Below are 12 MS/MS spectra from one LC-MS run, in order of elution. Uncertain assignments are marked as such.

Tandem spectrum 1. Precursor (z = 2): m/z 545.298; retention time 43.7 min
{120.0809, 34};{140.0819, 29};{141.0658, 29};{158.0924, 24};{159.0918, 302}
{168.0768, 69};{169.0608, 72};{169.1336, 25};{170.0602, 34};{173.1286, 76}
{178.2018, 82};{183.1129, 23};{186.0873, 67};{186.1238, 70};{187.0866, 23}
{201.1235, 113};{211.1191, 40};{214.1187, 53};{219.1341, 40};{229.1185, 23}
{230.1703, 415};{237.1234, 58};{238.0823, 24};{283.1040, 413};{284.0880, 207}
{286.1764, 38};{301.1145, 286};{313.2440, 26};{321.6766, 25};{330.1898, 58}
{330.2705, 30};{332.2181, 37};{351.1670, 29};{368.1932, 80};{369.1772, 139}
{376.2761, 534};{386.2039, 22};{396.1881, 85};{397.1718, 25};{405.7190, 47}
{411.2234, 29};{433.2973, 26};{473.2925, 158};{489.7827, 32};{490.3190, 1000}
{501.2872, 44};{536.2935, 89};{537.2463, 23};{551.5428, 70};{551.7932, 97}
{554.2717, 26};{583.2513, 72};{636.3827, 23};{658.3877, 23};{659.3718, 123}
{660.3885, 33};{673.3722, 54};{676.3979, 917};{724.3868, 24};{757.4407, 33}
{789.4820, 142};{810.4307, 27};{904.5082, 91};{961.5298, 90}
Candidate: QGDIWNK[TMT6plex]
ID confidence: 99%
Modifications: a TMT 6/10/11-plex tag on K7
Matched intensity: 76%
Cleavages seen: 6 of 6
Protein: Stalled ribosome sensor GCN1 (Gcn1, E9PVA8)
Residues: 135-141
Stretches of unproven order: none
Labelled peaks: {"a2": 158.09, "imm. W": 159.09, "b2-H2O": 168.08, "b2-NH3": 169.06, "b2": 186.09, "int(DI-CO)": 201.12, "int(DI)": 229.12, "intact tag": 230.17, "b3-H2O": 283.10, "b3-NH3": 284.09, "b3": 301.11, "y1": 376.28, "b4-H2O": 396.19, "b4-NH3": 397.17, "y2-NH3": 473.29, "y2": 490.32, "precursor-H2O^2": 536.29, "b5-NH3": 583.25, "y3-H2O": 658.39, "y3-NH3": 659.37, "y3": 676.40, "y4": 789.48, "y5": 904.51, "y6": 961.53}

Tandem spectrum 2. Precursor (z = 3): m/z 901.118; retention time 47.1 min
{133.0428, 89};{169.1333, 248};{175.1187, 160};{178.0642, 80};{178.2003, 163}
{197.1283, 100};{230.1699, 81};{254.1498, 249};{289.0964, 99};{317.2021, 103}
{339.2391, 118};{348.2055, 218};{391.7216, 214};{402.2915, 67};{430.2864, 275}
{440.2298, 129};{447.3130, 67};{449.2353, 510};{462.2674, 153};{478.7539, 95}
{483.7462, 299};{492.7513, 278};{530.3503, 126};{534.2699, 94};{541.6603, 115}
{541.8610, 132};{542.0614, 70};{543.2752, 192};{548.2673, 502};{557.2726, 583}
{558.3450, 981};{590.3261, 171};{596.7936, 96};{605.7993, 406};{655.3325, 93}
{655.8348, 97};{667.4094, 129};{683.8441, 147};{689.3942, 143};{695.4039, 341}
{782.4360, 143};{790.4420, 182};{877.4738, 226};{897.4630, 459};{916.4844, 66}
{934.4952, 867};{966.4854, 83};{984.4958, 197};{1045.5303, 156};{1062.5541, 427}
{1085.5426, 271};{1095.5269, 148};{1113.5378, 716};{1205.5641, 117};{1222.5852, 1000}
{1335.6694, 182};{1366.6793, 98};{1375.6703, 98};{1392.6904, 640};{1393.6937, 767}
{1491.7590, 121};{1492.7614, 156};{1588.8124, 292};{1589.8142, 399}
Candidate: [TMT6plex]-SLQHSDSEPVGIC[Carbamidomethyl]QGSTVQSSLR
ID confidence: 99%
Modifications: a TMT 6/10/11-plex tag on the N-terminus and carbamidomethylation on C13
Matched intensity: 93%
Cleavages seen: 20 of 22
Protein: Fetuin-B (Fetub, Q9QXC1)
Residues: 225-247
Peptide ends: one end was not made by the enzyme
Stretches of unproven order: S20-L22
Labelled peaks: {"imm. C(cam)": 133.04, "int(PV-CO)": 169.13, "y1": 175.12, "int(PV)": 197.13, "intact tag": 230.17, "int(PVG)": 254.15, "int(C[Carbamidomethyl]Q)": 289.10, "b1": 317.20, "b4^2": 348.21, "b5^2": 391.72, "a2": 402.29, "b2": 430.29, "b6-H2O^2": 440.23, "b6^2": 449.24, "y4": 462.27, "b7-H2O^2": 483.75, "b7^2": 492.75, "a3": 530.35, "b8-H2O^2": 548.27, "b8^2": 557.27, "b3": 558.35, "y5": 590.33, "b9-H2O^2": 596.79, "b9^2": 605.80, "b10^2": 655.33, "b10^2 13C": 655.83, "a4": 667.41, "b11^2": 683.84, "y6": 689.39, "b4": 695.40, "b5": 782.44, "y7": 790.44, "y8": 877.47, "b6": 897.46, "y9-H2O": 916.48, "y9": 934.50, "b7-H2O": 966.49, "b7": 984.50, "y10-NH3": 1045.53, "y10": 1062.55, "a8": 1085.54, "b8-H2O": 1095.53, "b8": 1113.54, "y11-NH3": 1205.56, "y11": 1222.59, "y12": 1335.67, "b11": 1366.68, "y13-NH3": 1375.67, "y13": 1392.69, "y13 13C": 1393.69, "y14": 1491.76, "y14 13C": 1492.76, "y15": 1588.81, "y15 13C": 1589.81}

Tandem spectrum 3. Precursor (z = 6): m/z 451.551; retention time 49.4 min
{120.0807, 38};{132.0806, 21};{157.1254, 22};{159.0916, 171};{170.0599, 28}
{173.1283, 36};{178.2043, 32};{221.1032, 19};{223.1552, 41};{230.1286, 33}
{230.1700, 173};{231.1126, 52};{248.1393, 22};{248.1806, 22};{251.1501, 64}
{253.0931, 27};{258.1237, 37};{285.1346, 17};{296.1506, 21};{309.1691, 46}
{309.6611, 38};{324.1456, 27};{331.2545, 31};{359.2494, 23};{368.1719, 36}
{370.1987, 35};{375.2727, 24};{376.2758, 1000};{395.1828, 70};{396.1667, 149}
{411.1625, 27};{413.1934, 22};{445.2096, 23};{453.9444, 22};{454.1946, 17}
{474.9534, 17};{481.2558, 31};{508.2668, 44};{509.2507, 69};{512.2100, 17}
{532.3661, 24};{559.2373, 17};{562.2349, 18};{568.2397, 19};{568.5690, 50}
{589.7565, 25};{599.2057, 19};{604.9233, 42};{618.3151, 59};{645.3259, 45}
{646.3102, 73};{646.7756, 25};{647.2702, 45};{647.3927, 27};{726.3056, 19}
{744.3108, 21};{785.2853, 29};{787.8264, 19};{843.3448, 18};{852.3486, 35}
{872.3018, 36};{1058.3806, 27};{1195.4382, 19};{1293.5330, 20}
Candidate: QFHLHWGSSDDHGSEHTVDGVK[TMT6plex]
ID confidence: 60%
Labelled peaks: {"imm. F": 120.08, "imm. W": 159.09, "int(HL-CO)": 223.16, "intact tag": 230.17, "a2": 248.14, "int(HL)": 251.15, "int(DH)": 253.09, "b2-H2O": 258.12, "int(FH)": 285.13, "int(HW-CO)": 296.15, "int(HW)": 324.15, "y1-NH3": 359.25, "y1": 376.28, "b3-H2O": 395.18, "b3-NH3": 396.17, "int(HGSE)": 411.16, "b3": 413.19, "b7-NH3^2": 445.21, "b4-H2O": 508.27, "b4-NH3": 509.25, "y3": 532.37, "b10-NH3^2": 589.76, "b5-H2O": 645.33, "b5-NH3": 646.31, "b11-H2O^2": 646.78, "b11-NH3^2": 647.27, "y4": 647.39, "b13-NH3^2": 744.31, "b14-NH3^2": 787.83, "b15-NH3^2": 852.35, "b11-NH3": 1293.53}

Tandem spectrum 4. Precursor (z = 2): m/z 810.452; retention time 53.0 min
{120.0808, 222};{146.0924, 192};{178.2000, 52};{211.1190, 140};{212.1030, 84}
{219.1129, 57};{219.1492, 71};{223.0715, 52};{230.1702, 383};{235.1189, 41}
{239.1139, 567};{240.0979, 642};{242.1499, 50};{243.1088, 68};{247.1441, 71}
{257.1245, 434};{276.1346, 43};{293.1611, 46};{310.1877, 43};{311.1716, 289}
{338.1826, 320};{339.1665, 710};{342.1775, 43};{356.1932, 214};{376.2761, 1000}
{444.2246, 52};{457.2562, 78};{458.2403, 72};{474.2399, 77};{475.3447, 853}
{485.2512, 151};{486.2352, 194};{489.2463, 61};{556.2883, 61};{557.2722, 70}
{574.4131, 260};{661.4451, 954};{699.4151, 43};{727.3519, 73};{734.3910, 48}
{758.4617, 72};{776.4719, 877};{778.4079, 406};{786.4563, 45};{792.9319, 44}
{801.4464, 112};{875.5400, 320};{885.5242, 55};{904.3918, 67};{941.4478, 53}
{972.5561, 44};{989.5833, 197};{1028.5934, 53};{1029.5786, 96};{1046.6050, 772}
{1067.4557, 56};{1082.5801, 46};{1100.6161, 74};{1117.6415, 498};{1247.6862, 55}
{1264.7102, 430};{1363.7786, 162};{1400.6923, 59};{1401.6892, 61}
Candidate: QQVFAGNVDSVVK[TMT6plex]
ID confidence: 99%
Modifications: a TMT 6/10/11-plex tag on K13
Matched intensity: 83%
Cleavages seen: 11 of 12
Protein: Ras GTPase-activating-like protein IQGAP2 (Iqgap2, Q3UQ44)
Residues: 714-726
Stretches of unproven order: none
Labelled peaks: {"imm. F": 120.08, "int(FA)": 219.11, "int(VF-CO)": 219.15, "intact tag": 230.17, "b2-H2O": 239.11, "b2-NH3": 240.10, "int(AGN)": 243.11, "int(VF)": 247.14, "b2": 257.12, "int(FAG)": 276.13, "b3-H2O": 338.18, "b3-NH3": 339.17, "int(AGNV)": 342.18, "b3": 356.19, "y1": 376.28, "y2": 475.34, "b4-H2O": 485.25, "b4-NH3": 486.24, "b5-H2O": 556.29, "b5-NH3": 557.27, "y3": 574.41, "y4": 661.45, "b7-H2O": 727.35, "y5-H2O": 758.46, "y5": 776.47, "precursor-H2O^2": 801.45, "y6": 875.54, "b9-H2O": 941.45, "y7-NH3": 972.56, "y7": 989.58, "y8-H2O": 1028.59, "y8-NH3": 1029.58, "y8": 1046.61, "y9-NH3": 1100.62, "y9": 1117.64, "y10-NH3": 1247.69, "y10": 1264.71, "y11": 1363.78}

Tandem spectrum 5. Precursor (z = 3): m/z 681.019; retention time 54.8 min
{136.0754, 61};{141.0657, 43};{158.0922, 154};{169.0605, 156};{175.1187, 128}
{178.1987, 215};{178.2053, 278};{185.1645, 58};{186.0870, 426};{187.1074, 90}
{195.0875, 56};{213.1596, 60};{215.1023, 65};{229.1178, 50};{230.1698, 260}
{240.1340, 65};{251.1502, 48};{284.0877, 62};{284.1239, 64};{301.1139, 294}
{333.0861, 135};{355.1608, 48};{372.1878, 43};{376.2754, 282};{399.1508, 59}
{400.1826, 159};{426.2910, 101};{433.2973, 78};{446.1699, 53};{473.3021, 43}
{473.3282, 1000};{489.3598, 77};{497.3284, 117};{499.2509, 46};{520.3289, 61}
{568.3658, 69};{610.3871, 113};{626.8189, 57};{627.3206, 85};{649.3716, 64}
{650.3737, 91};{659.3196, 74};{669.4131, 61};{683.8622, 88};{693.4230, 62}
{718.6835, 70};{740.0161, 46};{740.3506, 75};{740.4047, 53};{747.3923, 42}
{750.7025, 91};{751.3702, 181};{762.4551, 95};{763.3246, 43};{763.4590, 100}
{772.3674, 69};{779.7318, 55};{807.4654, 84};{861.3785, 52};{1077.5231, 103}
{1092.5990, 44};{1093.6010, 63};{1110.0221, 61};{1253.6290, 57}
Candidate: NADVVLLC[Carbamidomethyl]GDLNM[Oxidation]HPK[TMT6plex]
ID confidence: 90%
Modifications: carbamidomethylation on C8, oxidation on M13 and a TMT 6/10/11-plex tag on K16
Matched intensity: 48%
Cleavages seen: 7 of 15
Protein: Sphingomyelin phosphodiesterase 2 (Smpd2, O70572)
Residues: 169-184
Stretches of unproven order: N1-A2, L6-M13
Labelled peaks: {"a2": 158.09, "b2-NH3": 169.06, "b2": 186.09, "intact tag": 230.17, "b3-NH3": 284.09, "b3": 301.11, "int(C[Carbamidomethyl]GD)": 333.09, "a4": 372.19, "y1": 376.28, "b4": 400.18, "int(LC[Carbamidomethyl]GD)": 446.17, "y2": 473.33, "b5": 499.25, "y3": 610.39, "y4-CH4SO": 693.42, "y5-CH4SO": 807.47, "y8-CH4SO": 1092.60}

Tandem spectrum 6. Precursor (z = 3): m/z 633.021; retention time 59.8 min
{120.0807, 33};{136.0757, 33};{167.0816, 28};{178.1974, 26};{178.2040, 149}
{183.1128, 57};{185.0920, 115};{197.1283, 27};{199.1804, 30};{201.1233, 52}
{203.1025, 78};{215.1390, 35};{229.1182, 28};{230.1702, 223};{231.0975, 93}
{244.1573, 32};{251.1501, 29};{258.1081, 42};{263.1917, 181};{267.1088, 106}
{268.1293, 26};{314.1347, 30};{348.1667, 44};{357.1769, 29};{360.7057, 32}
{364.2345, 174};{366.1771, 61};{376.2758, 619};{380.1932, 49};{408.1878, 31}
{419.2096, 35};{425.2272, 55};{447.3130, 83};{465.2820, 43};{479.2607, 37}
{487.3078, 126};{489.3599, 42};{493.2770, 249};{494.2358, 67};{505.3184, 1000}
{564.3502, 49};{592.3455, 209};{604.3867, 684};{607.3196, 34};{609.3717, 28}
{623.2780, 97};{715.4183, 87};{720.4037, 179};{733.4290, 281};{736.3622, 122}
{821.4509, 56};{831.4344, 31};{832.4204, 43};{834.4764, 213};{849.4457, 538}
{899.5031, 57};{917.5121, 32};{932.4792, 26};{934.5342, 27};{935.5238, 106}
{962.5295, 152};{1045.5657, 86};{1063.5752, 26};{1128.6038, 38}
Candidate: LLHEVQELTTEVEK[TMT6plex]
ID confidence: 99%
Modifications: a TMT 6/10/11-plex tag on K14
Matched intensity: 84%
Cleavages seen: 11 of 13
Protein: Dynactin subunit 2 (Dctn2, Q99KJ8)
Residues: 106-119
Stretches of unproven order: L1-H3
Labelled peaks: {"int(TT-H2O)": 185.09, "int(LT-H2O)": 197.13, "a2": 199.18, "int(EV-CO)": 201.12, "int(TT)": 203.10, "int(LT)": 215.14, "int(EV)": 229.12, "intact tag": 230.17, "int(TE)": 231.10, "y2-H2O^2": 244.16, "int(LH)": 251.15, "int(QE)": 258.11, "int(HE)": 267.11, "int(HEV-H2O)": 348.17, "int(EVQ)": 357.18, "b6^2": 360.71, "b3": 364.23, "int(HEV)": 366.18, "y1": 376.28, "int(LHE)": 380.19, "b7^2": 425.23, "a4": 465.28, "int(LHEV)": 479.26, "y2-H2O": 487.31, "b4": 493.28, "int(HEVQ)": 494.24, "y2": 505.32, "a5": 564.35, "b5": 592.35, "y3": 604.39, "y4-H2O": 715.42, "b6": 720.40, "y4": 733.43, "a7": 821.45, "b7-H2O": 831.43, "b7-NH3": 832.42, "y5": 834.48, "b7": 849.45, "y6-H2O": 917.51, "a8": 934.53, "y6": 935.52, "b8": 962.53, "b9-H2O": 1045.57, "b9": 1063.58}

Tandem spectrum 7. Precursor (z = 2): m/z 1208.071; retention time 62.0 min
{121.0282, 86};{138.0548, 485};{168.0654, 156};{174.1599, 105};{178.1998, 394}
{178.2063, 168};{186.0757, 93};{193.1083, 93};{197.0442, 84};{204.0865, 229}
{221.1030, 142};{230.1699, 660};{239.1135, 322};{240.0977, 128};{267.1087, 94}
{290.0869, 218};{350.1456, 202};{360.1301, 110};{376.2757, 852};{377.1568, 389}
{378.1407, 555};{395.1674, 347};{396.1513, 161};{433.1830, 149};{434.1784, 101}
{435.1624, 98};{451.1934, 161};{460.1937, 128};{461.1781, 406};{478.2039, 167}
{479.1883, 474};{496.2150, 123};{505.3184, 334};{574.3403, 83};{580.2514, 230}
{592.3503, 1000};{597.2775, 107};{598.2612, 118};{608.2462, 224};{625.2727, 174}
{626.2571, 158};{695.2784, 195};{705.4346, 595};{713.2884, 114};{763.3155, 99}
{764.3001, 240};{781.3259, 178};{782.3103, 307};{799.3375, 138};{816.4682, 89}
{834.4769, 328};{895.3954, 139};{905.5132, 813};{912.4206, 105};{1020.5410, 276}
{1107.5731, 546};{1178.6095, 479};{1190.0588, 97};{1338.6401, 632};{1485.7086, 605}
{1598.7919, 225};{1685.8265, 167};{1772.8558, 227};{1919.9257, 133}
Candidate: QEHTFSSLFC[Carbamidomethyl]ASDAEISEK[TMT6plex]
ID confidence: 99%
Modifications: carbamidomethylation on C10 and a TMT 6/10/11-plex tag on K19
Matched intensity: 67%
Cleavages seen: 16 of 18
Protein: Murinoglobulin-1 (Mug1, P28665)
Residues: 914-932
Stretches of unproven order: Q1-H3
Labelled peaks: {"int(HT-H2O)": 221.10, "intact tag": 230.17, "int(HT)": 239.11, "b2-H2O": 240.10, "int(EH)": 267.11, "y1": 376.28, "b3-H2O": 377.16, "b3-NH3": 378.14, "b3": 395.17, "b4-H2O": 478.20, "b4-NH3": 479.19, "b4": 496.22, "y2": 505.32, "y3-H2O": 574.34, "y3": 592.35, "b5-H2O": 625.27, "b5-NH3": 626.26, "y4": 705.43, "b6-NH3": 713.29, "b7-H2O": 799.34, "y5-H2O": 816.47, "y5": 834.48, "y6": 905.51, "b8-H2O": 912.42, "y7": 1020.54, "y8": 1107.57, "y9": 1178.61, "y10": 1338.64, "y11": 1485.71, "y12": 1598.79, "y13": 1685.83, "y14": 1772.86, "y15": 1919.93}

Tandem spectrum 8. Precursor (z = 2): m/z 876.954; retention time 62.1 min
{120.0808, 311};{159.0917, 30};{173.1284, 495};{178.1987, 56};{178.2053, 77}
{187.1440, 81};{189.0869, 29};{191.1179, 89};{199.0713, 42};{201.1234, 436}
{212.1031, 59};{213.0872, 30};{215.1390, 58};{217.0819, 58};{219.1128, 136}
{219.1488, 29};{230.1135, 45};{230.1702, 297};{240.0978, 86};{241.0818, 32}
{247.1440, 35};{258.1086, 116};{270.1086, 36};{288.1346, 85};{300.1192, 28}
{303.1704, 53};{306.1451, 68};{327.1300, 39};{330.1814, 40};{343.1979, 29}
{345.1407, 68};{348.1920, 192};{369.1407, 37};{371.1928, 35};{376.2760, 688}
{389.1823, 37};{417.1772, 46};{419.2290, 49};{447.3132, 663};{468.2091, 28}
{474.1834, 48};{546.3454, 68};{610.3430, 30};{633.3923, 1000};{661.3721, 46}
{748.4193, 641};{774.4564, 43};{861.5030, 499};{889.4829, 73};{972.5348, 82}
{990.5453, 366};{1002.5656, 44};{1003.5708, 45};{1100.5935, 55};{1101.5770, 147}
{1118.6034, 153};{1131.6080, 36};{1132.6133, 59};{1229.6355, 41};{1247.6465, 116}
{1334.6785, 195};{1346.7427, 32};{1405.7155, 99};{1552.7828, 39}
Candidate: TVFASEQELDWAK[TMT6plex]
ID confidence: 99%
Modifications: a TMT 6/10/11-plex tag on K13
Matched intensity: 87%
Cleavages seen: 11 of 12
Protein: Sideroflexin-2 (Sfxn2, Q925N2)
Residues: 35-47
Stretches of unproven order: T1-V2
Labelled peaks: {"imm. F": 120.08, "imm. W": 159.09, "a2": 173.13, "int(SE-CO)": 189.09, "int(FA-CO)": 191.12, "int(SE-H2O)": 199.07, "b2": 201.12, "int(SE)": 217.08, "int(FA)": 219.11, "int(VF-CO)": 219.15, "int(EQ-CO)": 230.11, "intact tag": 230.17, "int(EQ-H2O)": 240.10, "int(VF)": 247.14, "int(EQ)": 258.11, "int(FAS-H2O)": 288.13, "int(FAS)": 306.15, "int(SEQ-H2O)": 327.13, "b3-H2O": 330.18, "int(SEQ)": 345.14, "b3": 348.19, "int(QEL)": 371.19, "y1": 376.28, "b4": 419.23, "y2": 447.31, "int(SEQE)": 474.18, "y3": 633.39, "y4": 748.42, "y5": 861.50, "y6-H2O": 972.53, "y6": 990.55, "y7-H2O": 1100.59, "y7-NH3": 1101.58, "y7": 1118.60, "y8-H2O": 1229.64, "y8": 1247.65, "y9": 1334.68, "y10": 1405.72, "y11": 1552.78}

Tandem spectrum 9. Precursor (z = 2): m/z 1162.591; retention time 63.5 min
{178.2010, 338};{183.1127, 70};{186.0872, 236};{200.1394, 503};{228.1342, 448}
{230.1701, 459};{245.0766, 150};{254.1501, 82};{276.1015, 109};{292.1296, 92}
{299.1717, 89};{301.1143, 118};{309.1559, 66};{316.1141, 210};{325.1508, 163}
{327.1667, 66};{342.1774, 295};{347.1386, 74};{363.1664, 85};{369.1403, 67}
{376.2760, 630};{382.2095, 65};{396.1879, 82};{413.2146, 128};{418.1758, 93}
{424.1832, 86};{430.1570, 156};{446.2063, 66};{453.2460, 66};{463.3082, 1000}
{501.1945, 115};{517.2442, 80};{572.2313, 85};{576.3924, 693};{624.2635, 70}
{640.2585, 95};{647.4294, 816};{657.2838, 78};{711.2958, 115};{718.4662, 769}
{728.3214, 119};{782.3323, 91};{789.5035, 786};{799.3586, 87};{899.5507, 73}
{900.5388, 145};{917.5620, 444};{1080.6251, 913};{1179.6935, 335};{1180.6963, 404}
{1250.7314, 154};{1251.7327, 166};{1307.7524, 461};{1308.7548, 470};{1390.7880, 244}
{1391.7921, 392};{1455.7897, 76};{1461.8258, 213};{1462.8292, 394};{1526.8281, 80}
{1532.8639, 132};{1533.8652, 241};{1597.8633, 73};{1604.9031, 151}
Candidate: NINADEAAAM[Oxidation]GAVYQAAALSK[TMT6plex]
ID confidence: 99%
Modifications: oxidation on M10 and a TMT 6/10/11-plex tag on K21
Matched intensity: 86%
Cleavages seen: 17 of 20
Protein: Hypoxia up-regulated protein 1 (Hyou1, Q9JKR6)
Residues: 408-428
Stretches of unproven order: N1-I2, D5-E6, A9-M10
Labelled peaks: {"int(NA)": 186.09, "a2": 200.14, "b2": 228.13, "intact tag": 230.17, "int(DE)": 245.08, "int(AM[Oxidation]G)": 276.10, "int(YQ)": 292.13, "int(INA)": 299.17, "int(NAD)": 301.11, "int(ADE)": 316.11, "b3-NH3": 325.15, "b3": 342.18, "int(AAM[Oxidation]G)": 347.14, "int(YQA)": 363.17, "y1": 376.28, "b4-NH3": 396.19, "b4": 413.21, "int(NADE)": 430.16, "y2": 463.31, "y3": 576.39, "b6-NH3": 640.26, "y4": 647.43, "b6": 657.28, "b7-NH3": 711.30, "y5": 718.47, "b7": 728.32, "b8-NH3": 782.33, "y6": 789.50, "b8": 799.36, "y7-H2O": 899.55, "y7-NH3": 900.54, "y7": 917.56, "y8": 1080.63, "y9": 1179.69, "y9 13C": 1180.70, "y10": 1250.73, "y10 13C": 1251.73, "y11": 1307.75, "y11 13C": 1308.75, "y12-CH4SO": 1390.79, "y12-CH4SO 13C": 1391.79, "y13-CH4SO": 1461.83, "y14-CH4SO": 1532.86, "y14-CH4SO 13C": 1533.87}

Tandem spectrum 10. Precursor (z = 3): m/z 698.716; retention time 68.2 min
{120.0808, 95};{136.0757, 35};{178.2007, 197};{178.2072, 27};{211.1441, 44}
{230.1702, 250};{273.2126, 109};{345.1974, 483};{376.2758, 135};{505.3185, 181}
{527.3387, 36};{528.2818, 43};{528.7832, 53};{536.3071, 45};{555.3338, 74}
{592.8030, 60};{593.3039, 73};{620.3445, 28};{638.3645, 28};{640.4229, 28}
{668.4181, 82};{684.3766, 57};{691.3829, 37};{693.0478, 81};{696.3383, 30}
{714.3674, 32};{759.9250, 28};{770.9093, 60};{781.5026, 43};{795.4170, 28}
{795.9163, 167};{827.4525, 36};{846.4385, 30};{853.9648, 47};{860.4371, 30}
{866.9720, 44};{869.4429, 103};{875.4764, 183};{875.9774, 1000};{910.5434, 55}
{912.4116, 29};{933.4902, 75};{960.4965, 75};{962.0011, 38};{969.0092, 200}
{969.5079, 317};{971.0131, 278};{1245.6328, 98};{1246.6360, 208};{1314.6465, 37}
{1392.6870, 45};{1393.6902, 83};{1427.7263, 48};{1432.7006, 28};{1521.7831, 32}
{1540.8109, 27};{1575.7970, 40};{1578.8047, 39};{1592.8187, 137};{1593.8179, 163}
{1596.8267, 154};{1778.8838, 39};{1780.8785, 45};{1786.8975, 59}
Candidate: unknown

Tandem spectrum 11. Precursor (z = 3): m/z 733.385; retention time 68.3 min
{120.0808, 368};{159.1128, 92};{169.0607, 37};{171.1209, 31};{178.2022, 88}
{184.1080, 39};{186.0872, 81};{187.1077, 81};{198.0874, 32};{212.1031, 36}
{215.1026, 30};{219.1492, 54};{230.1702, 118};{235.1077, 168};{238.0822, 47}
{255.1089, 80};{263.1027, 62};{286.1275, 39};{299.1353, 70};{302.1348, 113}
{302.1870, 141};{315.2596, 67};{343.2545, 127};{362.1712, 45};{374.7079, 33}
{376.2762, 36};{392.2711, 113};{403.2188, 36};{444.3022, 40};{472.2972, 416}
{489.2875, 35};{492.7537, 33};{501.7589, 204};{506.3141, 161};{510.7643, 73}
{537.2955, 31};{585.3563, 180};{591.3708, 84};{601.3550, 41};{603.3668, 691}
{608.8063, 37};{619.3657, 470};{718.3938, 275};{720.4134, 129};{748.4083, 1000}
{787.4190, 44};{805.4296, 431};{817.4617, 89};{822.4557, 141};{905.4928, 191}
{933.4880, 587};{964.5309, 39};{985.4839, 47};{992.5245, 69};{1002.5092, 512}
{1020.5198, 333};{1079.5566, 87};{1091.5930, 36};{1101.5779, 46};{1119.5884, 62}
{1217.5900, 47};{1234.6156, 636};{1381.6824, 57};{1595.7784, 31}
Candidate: not identified

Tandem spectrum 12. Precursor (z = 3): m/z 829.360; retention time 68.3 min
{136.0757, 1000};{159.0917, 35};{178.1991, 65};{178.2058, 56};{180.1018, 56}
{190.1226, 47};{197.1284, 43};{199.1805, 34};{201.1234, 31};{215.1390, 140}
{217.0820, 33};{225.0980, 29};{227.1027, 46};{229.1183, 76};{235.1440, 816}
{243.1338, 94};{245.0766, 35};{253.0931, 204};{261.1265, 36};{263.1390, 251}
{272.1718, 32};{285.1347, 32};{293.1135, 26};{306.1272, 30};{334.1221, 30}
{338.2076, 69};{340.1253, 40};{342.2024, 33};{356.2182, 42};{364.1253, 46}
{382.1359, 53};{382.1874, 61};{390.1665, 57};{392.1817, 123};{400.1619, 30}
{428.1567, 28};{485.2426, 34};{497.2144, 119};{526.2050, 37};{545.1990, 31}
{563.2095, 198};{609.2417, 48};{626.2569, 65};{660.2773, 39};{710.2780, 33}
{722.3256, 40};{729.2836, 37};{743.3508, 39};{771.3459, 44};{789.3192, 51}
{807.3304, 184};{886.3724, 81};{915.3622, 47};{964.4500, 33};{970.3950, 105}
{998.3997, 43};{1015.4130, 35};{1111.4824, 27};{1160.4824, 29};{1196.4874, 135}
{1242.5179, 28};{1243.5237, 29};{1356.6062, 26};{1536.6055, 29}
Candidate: YVELLM[Oxidation]WSDHPEYPFHDEY
ID confidence: 85%
Modifications: oxidation on M6
Matched intensity: 82%
Cleavages seen: 7 of 18
Protein: Aldo-keto reductase family 1 member D1 (Akr1d1, Q8VCX1)
Residues: 307-325
Stretches of unproven order: Y1-V2, L4-H10, P11-E12, H16-Y19
Labelled peaks: {"imm. Y": 136.08, "imm. W": 159.09, "int(VE-CO)": 201.12, "int(EL-CO)": 215.14, "int(DE-CO)": 217.08, "int(DH-CO)": 225.10, "int(PE)": 227.10, "int(VE)": 229.12, "a2": 235.14, "int(EL)": 243.13, "int(DE)": 245.08, "int(DH)": 253.09, "int(LM[Oxidation])": 261.13, "b2": 263.14, "int(FH)": 285.13, "y2-H2O": 293.11, "int(M[Oxidation]W-CO)": 306.13, "int(M[Oxidation]W)": 334.12, "int(ELL-H2O)": 338.21, "int(SDH)": 340.13, "int(VEL)": 342.20, "int(ELL)": 356.22, "int(HDE-H2O)": 364.13, "int(HDE)": 382.14, "int(PFH)": 382.19, "int(PEY)": 390.17, "b3": 392.18, "int(FHD)": 400.16, "int(PFHD)": 497.21, "int(WSDH)": 526.21, "y4-H2O": 545.20, "y4": 563.21, "int(PFHDE)": 626.26, "y5": 710.28, "int(PEYPFH)": 771.35, "y6-H2O": 789.32, "y6": 807.33, "y7": 970.40, "y9": 1196.49}

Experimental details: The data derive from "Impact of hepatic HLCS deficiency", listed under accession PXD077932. The biological source of the sample is Mus musculus. Sample conditions: run type: fraction series; material: liver; genotype: Hlcs floxed; time: 24 h fasted; tmt mix: eGFP-injected control and iCre-injected Hlcs liver knockout; fraction: 18. Proteins were digested with trypsin. Spectra were recorded on Orbitrap Fusion Lumos using HCD fragmentation.